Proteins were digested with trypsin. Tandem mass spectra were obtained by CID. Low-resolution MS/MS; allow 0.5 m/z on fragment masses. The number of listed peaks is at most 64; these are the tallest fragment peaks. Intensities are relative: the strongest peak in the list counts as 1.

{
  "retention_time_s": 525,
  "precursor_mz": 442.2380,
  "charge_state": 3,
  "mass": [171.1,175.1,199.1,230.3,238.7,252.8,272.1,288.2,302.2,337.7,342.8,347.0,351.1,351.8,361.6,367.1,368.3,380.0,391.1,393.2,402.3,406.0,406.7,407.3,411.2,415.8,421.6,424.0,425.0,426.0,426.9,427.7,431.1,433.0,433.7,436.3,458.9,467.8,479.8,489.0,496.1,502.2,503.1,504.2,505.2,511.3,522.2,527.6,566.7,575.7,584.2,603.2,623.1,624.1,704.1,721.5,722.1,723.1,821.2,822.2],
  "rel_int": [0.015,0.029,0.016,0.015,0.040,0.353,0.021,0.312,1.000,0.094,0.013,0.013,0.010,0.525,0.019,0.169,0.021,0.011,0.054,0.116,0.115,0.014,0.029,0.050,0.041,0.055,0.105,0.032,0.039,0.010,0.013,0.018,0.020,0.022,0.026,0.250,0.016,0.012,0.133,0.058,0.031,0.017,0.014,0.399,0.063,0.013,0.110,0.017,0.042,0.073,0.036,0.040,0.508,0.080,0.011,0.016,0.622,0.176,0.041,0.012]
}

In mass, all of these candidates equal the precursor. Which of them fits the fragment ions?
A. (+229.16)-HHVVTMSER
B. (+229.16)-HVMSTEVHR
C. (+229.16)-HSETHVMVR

Option A.

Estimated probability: 99%
Annotated peaks:
y1 175.1
b2²⁺ 252.8
b3²⁺ 302.2
b4²⁺ 351.8
b1 367.1
b1 M+1 368.3
y3 391.1
b5-H2O²⁺ 393.2
b5²⁺ or y7-H2O²⁺ 402.3
y7²⁺ 411.2
precursor-H2O³⁺ 436.3
y8²⁺ 479.8
b2 504.2
b2 M+1 505.2
y4 522.2
b8²⁺ 575.7
b3 603.2
y5 623.1
y5 M+1 624.1
y6 722.1
y6 M+1 723.1
y7 821.2
y7 M+1 822.2